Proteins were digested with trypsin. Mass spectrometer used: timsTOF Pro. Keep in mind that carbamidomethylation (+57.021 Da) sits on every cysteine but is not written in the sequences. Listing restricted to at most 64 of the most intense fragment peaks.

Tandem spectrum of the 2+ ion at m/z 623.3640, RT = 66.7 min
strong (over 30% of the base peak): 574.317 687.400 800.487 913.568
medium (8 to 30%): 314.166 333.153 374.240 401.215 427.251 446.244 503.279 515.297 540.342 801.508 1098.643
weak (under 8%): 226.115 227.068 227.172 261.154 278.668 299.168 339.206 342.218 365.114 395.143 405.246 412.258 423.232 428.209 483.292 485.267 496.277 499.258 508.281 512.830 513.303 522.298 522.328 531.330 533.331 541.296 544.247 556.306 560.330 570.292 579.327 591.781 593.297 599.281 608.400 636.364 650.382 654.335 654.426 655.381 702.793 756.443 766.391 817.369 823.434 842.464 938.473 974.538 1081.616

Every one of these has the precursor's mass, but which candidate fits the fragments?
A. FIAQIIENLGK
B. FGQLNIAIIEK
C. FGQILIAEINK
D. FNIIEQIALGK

C
Matched b and y ions: 1 for A, 5 for B, 10 for C and 1 for D.

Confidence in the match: 0.99
Peaks accounted for: {"227.172": "IL internal", "261.154": "y2", "299.168": "GQI internal", "333.153": "b3", "374.240": "y3", "427.251": "LIAE internal", "428.209": "AEIN internal", "446.244": "b4", "485.267": "y4-H2O", "503.279": "y4", "556.306": "y5-H2O", "574.317": "y5", "655.381": "b6-NH3", "687.400": "y6", "800.487": "y7", "913.568": "y8", "1098.643": "y10"}